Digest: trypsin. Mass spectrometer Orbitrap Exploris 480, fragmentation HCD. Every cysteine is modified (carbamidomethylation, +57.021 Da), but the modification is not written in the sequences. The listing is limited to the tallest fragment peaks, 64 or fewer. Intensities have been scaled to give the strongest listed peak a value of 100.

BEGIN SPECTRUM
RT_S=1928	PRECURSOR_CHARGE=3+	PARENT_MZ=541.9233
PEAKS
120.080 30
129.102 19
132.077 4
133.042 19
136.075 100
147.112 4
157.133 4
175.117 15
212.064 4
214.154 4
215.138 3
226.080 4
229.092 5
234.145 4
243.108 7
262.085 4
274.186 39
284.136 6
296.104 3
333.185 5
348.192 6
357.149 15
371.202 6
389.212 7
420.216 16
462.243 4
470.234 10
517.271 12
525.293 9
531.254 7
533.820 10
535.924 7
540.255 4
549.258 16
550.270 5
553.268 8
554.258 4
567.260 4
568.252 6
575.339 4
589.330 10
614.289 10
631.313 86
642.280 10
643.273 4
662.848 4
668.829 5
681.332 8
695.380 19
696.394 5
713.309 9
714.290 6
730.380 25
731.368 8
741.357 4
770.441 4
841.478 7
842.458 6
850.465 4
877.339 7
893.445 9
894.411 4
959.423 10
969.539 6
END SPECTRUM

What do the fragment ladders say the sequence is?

The precursor at m/z 541.9233 with charge 3+ has a neutral mass of 1622.748 Da.

The y series is read from the C-terminus and starts from water plus a proton (19.018):
y1 175.117: +156.099 = R
y2 274.186: +99.069 = V
y3 389.212: +115.026 = D
y4 517.271: +128.059 = Q
y5 631.313: +114.042 = N
y6 730.380: +99.067 = V
y7 893.445: +163.065 = Y
Between the last y ion and the whole peptide (MH+): 730.31 = unidentified residues

b series | from N-terminus | start H+ (1.007):
b2 229.092: +228.085 = a mass that would fit M + P, or N + N
b3 357.149: +128.057 = Q
b4 470.234: +113.085 = L/I

Joining the ladders at b 470.234 and y 893.445: 261.08 = a mass that would fit C(+57.02) + T, or M(+15.99) + N

So far the sequence reads <228.085>QL<261.08>YVNQDVR, with masses in place of the unread parts. L = Leu or Ile.

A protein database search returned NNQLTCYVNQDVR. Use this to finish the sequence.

NN accounts for the 228.085 gap (calc. 228.086).
TC[Carbamidomethyl] accounts for the 261.08 gap (calc. 261.078).
The whole peptide comes to 1622.747 Da, against 1622.748 measured.

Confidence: 99%
Annotated peaks: immonium Y (136.075), y5 (631.313), y2 (274.186), y6 (730.380), immonium C(cam) (133.042), b3 (357.149), y1 (175.117), y4 (517.271), b4 (470.234), y5-NH3 (614.289), y7 (893.445), b5-H2O (553.268), internal NQ (243.108), y3 (389.212), b7-NH3 (877.339), y3-H2O (371.202), b6-NH3 (714.290), b2 (229.092), internal TC (262.085), b5-NH3 (554.258), b2-NH3 (212.064), internal LT (215.138)